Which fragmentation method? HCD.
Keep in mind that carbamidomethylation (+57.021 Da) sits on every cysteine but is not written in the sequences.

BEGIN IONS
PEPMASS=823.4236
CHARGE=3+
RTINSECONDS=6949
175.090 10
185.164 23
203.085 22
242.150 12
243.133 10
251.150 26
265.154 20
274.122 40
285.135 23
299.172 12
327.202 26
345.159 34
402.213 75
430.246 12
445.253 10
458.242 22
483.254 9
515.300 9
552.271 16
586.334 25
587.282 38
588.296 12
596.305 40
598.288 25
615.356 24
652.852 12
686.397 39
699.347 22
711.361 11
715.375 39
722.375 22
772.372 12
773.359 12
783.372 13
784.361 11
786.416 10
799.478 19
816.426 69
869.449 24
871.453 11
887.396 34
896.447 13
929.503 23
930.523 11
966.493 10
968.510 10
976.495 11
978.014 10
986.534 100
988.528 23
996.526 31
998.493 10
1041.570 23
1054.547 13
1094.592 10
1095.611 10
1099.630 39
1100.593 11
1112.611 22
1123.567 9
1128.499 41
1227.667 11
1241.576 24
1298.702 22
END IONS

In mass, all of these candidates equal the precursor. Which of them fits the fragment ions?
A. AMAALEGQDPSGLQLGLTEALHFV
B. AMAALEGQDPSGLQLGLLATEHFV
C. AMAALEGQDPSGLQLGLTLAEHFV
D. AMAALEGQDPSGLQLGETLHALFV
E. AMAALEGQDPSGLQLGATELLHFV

Pick A, AMAALEGQDPSGLQLGLTEALHFV. The matched b and y ions number 19 for A, 16 for B, 17 for C, 15 for D and 16 for E.

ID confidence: 0.99
Marked peaks: 175.090 a2, 203.085 b2, 242.150 internal LQ, 243.133 internal LE, 251.150 internal LH, 265.154 y2, 274.122 b3, 285.135 internal HF, 299.172 internal GLQ, 345.159 b4, 402.213 y3, 430.246 a5, 458.242 b5, 483.254 internal PSGLQ, 515.300 y4, 586.334 y5, 587.282 b6, 715.375 y6, 772.372 b8, 816.426 y7, 887.396 b9, 929.503 y8, 968.510 y9-H2O, 986.534 y9, 1099.630 y10, 1128.499 b12, 1227.667 y11, 1241.576 b13